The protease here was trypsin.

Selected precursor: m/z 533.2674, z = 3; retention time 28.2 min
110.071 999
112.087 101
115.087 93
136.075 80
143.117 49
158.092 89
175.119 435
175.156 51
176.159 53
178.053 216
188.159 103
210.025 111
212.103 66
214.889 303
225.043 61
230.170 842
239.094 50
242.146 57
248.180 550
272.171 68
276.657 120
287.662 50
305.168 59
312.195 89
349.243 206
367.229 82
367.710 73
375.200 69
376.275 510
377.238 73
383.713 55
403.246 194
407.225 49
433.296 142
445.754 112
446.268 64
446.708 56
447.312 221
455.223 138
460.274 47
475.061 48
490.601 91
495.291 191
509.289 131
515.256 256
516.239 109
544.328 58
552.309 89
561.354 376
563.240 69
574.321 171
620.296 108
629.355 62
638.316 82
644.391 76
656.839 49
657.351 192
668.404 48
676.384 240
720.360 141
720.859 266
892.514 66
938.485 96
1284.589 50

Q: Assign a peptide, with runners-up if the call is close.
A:
#1 [+229.1629]-FM[+15.9949]NM[+15.9949]HDNAK[+229.1629] (0.99)

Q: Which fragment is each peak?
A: 110.071 (Imm-H), 230.170 (cleaved tag), 349.243 (a1), 376.275 (y1), 377.238 (b1), 407.225 (y5^2), 447.312 (y2), 460.274 (b2-CH4SO), 544.328 (y3-NH3), 561.354 (y3), 574.321 (b3-CH4SO), 638.316 (b3), 676.384 (y4)

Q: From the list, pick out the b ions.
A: b1 and b3.

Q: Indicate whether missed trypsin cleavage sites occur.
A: No, none.